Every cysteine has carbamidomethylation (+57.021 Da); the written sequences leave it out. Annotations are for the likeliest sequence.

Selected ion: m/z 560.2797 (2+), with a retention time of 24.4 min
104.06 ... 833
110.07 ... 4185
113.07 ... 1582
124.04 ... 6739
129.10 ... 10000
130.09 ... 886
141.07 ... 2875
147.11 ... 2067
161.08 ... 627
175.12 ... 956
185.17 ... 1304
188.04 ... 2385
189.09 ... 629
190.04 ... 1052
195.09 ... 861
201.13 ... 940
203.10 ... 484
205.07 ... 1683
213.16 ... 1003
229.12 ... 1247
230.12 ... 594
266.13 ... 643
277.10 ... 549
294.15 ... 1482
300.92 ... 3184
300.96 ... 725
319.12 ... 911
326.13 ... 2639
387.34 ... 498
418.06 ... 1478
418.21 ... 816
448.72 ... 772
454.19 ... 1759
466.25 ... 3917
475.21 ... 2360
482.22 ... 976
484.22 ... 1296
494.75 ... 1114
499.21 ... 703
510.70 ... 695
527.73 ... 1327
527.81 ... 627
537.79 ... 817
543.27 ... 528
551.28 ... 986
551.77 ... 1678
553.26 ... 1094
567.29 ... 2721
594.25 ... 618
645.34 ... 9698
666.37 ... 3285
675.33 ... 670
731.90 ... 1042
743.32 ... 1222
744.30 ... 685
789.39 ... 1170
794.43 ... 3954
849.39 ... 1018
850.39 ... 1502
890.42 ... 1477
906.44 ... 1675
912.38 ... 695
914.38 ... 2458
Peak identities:
imm. M	104.06
imm. H	110.07
a2	161.08
y1	175.12
internal AGT	230.12
b3	326.13
b4	454.19
y8²⁺	466.25
y9²⁺	494.75
precursor-H2O²⁺	551.28
precursor-NH3²⁺	551.77
b5	553.26
y5	567.29
y6	666.37
y7	794.43
Candidates, best first:
1. MGHQVYAGTR, 0.99
PTMs: none; Calculated mass: 1118.5291 Da; Error: +14.0 ppm; Share of listed intensity explained: 27%; Protein: NAD(P)H-binding protein (RAK27_14180, A0AAW9K5F4); Protein positions: 23-32; Protein's organism: Carnobacterium maltaromaticum

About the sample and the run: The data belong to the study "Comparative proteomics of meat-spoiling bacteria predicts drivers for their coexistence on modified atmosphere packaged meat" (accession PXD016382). Sample conditions: material: bacterial cells; medium: meat simulation medium; time: exponential growth phase. Digest: trypsin. Data were collected with HCD fragmentation on Q Exactive HF-X.